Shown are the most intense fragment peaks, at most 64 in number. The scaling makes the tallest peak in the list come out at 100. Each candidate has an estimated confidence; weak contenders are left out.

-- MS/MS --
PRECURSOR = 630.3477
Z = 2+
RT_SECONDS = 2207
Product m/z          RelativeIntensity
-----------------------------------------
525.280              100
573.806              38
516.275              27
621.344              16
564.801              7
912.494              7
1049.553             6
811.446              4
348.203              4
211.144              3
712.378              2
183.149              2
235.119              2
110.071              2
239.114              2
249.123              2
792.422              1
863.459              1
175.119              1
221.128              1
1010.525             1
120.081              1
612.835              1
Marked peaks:
- y1, 175.119
- y5, 712.378
- y6, 811.446
- y7, 912.494
- y8, 1049.553
- y8++, 525.280
- y9++, 573.806
- b2, 211.144
- b3, 348.203
- y8-H2O++, 516.275
- y9-H2O++, 564.801
- a2, 183.149
- parent-H2O++, 621.344
- internal PH, 235.119
- internal HT, 239.114
- imm H, 110.071
- imm F, 120.081
Sequence: IPHTVNFYLR
Reliability: 99%
Formula: C60H90N16O14
Precursor mass error: -1.1 ppm
Order not shown by the fragments: N6-L9

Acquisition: Conditions of this sample: run type: standard. The data were collected using HCD fragmentation. The peptides are synthetic standards.